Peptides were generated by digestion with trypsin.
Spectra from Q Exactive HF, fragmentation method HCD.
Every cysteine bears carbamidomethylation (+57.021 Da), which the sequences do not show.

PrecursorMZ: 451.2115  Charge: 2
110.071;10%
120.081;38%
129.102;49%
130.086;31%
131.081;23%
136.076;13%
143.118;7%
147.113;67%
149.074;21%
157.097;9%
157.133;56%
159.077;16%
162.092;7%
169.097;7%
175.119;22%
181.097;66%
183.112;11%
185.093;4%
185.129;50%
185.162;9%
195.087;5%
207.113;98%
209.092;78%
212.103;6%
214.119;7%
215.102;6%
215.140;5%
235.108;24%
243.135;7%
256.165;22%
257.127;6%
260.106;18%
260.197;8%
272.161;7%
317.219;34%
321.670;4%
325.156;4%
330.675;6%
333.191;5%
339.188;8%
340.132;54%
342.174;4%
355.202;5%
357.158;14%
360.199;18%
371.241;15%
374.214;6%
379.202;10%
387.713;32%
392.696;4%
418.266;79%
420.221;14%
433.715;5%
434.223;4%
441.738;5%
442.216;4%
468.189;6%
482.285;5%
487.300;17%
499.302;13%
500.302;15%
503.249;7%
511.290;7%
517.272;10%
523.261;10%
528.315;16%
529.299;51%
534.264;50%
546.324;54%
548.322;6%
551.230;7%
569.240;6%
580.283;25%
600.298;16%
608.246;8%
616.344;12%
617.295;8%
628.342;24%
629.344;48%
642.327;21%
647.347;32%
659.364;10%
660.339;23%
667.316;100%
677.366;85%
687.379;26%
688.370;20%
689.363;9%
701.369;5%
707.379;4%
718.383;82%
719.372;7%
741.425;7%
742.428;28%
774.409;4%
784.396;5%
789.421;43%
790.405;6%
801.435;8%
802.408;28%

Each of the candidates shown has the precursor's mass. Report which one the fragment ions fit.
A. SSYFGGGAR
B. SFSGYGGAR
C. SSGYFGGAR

SFSGYGGAR, candidate B.

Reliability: confident, 99%
Matched peaks: [(667.316, "y7"), (207.113, "a2"), (120.081, "immonium F"), (580.283, "y6"), (235.108, "b2"), (175.119, "y1"), (360.199, "y4"), (136.076, "immonium Y"), (523.261, "y5"), (325.156, "y7-H2O++")]
Probably mixed in: SAIEQPVR/2 at m/z 450.25, with b2 159.077, b3 272.161, y3 371.241, y4 499.302, y5 628.342, y6 741.425